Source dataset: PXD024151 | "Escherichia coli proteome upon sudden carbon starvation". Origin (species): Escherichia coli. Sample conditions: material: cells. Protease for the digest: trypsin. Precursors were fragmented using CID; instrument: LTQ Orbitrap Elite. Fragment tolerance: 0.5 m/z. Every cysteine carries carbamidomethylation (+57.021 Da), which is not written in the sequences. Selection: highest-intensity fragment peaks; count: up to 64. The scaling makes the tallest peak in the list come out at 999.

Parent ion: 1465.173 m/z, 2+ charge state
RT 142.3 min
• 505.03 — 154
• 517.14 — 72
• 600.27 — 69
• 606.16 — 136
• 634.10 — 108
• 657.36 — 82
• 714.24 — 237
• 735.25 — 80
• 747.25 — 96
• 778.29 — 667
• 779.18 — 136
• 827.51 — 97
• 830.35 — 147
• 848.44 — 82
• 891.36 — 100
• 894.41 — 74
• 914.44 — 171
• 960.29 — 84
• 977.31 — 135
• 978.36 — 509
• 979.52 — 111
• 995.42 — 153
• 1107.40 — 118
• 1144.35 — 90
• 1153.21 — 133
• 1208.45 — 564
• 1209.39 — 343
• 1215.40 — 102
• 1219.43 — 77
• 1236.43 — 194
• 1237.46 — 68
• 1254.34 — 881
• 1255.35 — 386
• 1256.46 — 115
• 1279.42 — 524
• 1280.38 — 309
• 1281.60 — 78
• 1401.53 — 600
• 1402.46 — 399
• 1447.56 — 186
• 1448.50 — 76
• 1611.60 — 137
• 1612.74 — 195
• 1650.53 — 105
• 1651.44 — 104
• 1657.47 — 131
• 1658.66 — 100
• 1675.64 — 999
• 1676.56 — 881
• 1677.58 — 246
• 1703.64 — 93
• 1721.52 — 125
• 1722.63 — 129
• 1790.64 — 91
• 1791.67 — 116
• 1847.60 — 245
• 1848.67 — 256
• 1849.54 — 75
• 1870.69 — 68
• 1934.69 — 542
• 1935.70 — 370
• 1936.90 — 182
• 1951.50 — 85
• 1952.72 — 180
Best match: TPEYDELFSGDPIWATESIGGM[+15.9949]GLDGR
Posterior probability: 99%
Modifications: oxidation on M22 | Theoretical neutral mass: 2928.3124 Da | Intensity explained: 68% | Cleavages seen: 13 of 26 | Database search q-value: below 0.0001 | Source protein: Formate acetyltransferase 1 (pflB, P09373) | Residues: 321-347 | Observed mass: 2928.331 Da
Ion assignments:
y5	517.14
b5	606.16
b6	735.25
y8	778.29
y8 M+1	779.18
y9	891.36
y10-H2O	960.29
b8-H2O	977.31
y10	978.36
y10 M+1	979.52
b8	995.42
y11	1107.40
y12	1208.45
y12 M+1	1209.39
b11-H2O	1236.43
b11-H2O M+1	1237.46
b11	1254.34
b11 M+1	1255.35
y13	1279.42
y13 M+1	1280.38
b14	1650.53
b14 M+1	1651.44
y16	1675.64
y16 M+1	1676.56
b15-H2O	1703.64
b15	1721.52
b15 M+1	1722.63
y17	1790.64
y17 M+1	1791.67
y18	1847.60
y18 M+1	1848.67
y19	1934.69
y19 M+1	1935.70